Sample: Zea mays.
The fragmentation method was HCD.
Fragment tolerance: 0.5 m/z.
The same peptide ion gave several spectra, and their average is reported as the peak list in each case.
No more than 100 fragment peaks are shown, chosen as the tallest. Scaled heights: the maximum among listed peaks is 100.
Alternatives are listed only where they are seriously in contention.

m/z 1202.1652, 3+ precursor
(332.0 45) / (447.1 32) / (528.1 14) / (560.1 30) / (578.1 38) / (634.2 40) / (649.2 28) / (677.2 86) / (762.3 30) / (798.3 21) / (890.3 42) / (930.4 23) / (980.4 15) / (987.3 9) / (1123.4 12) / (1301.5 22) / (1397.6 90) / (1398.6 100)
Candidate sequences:
1. MDTDDVPSDPAAGSDVTM(ox)QEQPPAAGN(deam)GAQDNEEK	tentative, 55%
Marked peaks: 634.2 is y(5)+, 762.3 is y(6)+, 890.3 is y(8)+, 1301.5 is y(13)+, 1398.6 is y(14)+, 1123.4 is y(21)++, 578.1 is b(5)+, 677.2 is b(6)+, 987.3 is y(9)-H2O+, 560.1 is b(5)-H2O+, 649.2 is a(6)+